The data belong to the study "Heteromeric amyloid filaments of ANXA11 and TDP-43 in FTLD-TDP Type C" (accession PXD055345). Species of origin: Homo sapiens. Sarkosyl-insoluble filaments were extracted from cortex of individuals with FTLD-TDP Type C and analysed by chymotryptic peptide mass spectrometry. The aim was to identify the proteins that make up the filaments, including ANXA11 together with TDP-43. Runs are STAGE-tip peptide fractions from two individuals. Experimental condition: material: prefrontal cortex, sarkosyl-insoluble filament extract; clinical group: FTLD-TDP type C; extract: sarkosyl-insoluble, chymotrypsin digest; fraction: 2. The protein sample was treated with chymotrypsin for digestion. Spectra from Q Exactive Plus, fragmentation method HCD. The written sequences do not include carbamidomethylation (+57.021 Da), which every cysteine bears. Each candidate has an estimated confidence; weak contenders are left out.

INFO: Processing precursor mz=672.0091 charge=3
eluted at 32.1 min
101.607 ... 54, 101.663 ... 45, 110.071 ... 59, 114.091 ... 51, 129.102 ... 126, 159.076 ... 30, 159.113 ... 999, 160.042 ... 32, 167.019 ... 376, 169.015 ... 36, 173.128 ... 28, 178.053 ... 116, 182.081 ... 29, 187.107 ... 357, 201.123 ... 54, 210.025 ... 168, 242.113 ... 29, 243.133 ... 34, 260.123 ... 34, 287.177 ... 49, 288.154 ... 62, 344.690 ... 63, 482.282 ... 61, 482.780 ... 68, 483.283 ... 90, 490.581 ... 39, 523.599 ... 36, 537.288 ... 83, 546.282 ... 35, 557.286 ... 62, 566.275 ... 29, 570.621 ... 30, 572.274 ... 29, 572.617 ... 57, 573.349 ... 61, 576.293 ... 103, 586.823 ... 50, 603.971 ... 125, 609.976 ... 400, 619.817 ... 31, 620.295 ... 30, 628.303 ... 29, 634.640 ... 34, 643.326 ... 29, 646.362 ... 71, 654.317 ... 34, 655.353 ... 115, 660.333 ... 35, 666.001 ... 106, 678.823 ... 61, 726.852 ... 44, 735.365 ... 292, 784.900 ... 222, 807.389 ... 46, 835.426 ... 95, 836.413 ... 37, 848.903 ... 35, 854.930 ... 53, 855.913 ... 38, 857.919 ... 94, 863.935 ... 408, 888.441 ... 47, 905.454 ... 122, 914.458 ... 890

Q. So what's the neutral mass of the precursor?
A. From (m/z − 1.00728) × 3 we get 2013.005 Da.

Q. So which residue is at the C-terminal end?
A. L/I, that is, leucine or isoleucine.

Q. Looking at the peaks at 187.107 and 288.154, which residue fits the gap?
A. The residue mass of threonine (T) is 101.048, which matches the gap of 101.047.

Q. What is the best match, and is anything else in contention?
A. SVTGTVCHVGKAEDRERL
Conf.: very high, 99%

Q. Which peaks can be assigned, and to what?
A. a2 = 159.113; y16 2+ = 914.458; y15 2+ = 863.935; y16 3+ = 609.976; b2 = 187.107; y12 2+ = 735.365; y13 2+ = 784.900; y16-H2O 2+ = 905.454; y11 2+ = 655.353; p-H2O 3+ = 666.001; y15 3+ = 576.293; y14 2+ = 835.426; y9 2+ = 537.288; y5 2+ = 344.690; b3 = 288.154; y4 = 573.349; Imm-H = 110.071; int(VT) = 201.123; y15-H2O 2+ = 854.930; y1-H2O = 114.091; y10 2+ = 586.823; y4 2+ = 287.177; y7 = 888.441; y12-NH3 2+ = 726.852; int(TGT) = 260.123; int(TG) = 159.076; int(TGT-H2O) = 242.113; int(VT-CO) = 173.128